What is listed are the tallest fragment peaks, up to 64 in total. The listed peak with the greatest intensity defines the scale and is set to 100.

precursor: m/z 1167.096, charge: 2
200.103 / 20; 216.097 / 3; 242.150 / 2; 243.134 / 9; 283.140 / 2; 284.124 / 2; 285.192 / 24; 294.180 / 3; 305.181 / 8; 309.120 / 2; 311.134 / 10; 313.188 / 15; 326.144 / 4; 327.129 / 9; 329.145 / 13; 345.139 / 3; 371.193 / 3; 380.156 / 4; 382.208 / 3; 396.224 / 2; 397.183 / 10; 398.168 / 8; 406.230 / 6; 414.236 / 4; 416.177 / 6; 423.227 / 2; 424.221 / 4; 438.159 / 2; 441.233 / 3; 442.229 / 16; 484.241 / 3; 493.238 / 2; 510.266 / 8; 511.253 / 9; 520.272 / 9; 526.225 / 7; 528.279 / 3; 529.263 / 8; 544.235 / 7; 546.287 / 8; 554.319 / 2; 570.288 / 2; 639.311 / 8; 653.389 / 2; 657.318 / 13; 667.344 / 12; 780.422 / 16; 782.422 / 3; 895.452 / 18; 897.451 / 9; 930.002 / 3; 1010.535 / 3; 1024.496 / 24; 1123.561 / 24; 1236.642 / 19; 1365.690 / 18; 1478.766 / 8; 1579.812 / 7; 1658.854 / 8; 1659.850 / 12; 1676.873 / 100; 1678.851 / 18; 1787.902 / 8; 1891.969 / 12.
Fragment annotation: y3 at 305.181; y4 at 406.230; y5 at 520.272; y6 at 667.344; y7 at 780.422; y8 at 895.452; y9 at 1024.496; y10 at 1123.561; y11 at 1236.642; y12 at 1365.690; y13 at 1478.766; y14 at 1579.812; y15 at 1676.873; y17 at 1891.969; b3 at 200.103; b4 at 313.188; b5 at 442.229; b6 at 529.263; b7 at 657.318; y15-H2O at 1658.854; y15-NH3 at 1659.850; y16-NH3 at 1787.902; b5-H2O at 424.221; b6-H2O at 511.253; b7-H2O at 639.311; a4 at 285.192; a5 at 414.236; internal SQ at 216.097; internal GAI at 242.150; internal IE at 243.134; internal ESQ-H2O at 327.129; internal ESQ at 345.139; internal GAIE at 371.193; internal PTLE at 441.233; internal PTLEL at 554.319; internal PTLELV at 653.389
Shortlist:
- AGAIESQPTLELVEDLFNTSAK [0.99]
Calculated mass: 2332.1798 Da
Share of listed intensity explained: 76%
Bond coverage: 17 of 21
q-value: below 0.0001
From protein: Carbohydrate kinase PfkB domain-containing protein (CHLRE_13g561850v5, A0A2K3CZ34)
Residues: 368-389

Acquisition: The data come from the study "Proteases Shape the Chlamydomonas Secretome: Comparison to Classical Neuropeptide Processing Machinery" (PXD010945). The origin of the sample is Chlamydomonas reinhardtii. Conditions of this sample: material: soluble secretome of mating gametes; extract: SDS-PAGE gel slice, tryptic digest. Proteins were digested with trypsin. The peptides were measured on Orbitrap Fusion.